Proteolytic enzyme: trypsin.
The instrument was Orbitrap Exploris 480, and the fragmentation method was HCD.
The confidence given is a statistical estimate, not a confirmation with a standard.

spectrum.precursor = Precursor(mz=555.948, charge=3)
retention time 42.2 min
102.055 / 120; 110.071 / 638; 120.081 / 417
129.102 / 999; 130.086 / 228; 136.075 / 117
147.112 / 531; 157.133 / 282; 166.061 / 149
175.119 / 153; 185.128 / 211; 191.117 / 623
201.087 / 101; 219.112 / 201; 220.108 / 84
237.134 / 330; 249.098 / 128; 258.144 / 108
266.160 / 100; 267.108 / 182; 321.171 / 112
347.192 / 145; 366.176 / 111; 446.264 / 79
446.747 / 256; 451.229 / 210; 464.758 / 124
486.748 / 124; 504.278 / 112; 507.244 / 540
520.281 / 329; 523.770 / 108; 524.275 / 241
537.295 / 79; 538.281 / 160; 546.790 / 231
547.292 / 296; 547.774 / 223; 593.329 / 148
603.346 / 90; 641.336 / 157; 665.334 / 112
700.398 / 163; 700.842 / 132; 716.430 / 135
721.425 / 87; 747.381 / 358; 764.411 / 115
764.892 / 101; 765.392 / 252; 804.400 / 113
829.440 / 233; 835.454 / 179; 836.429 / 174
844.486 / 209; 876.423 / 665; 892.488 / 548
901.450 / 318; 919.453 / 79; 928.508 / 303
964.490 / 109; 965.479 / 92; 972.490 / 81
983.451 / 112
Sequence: HKAEVEAPYHDLTR
Est. probability: 99%
Other possibilities: none
Formula: C73H112N22O23
Explained intensity: 23%
Backbone bonds with an ion: 8 of 13
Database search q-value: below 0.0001
Ion assignments:
- imm(E), 102.055
- imm(H), 110.071
- imm(Y), 136.075
- y1, 175.119
- b2, 266.160
- y5++, 321.171
- internal HDL, 366.176
- y7++, 451.229
- y8++, 486.748
- y4, 504.278
- y5, 641.336
- y12++, 700.842
- b7-H2O, 747.381
- y13++, 764.892
- b7, 765.392
- y6, 804.400
- y7, 901.450
- y8, 972.490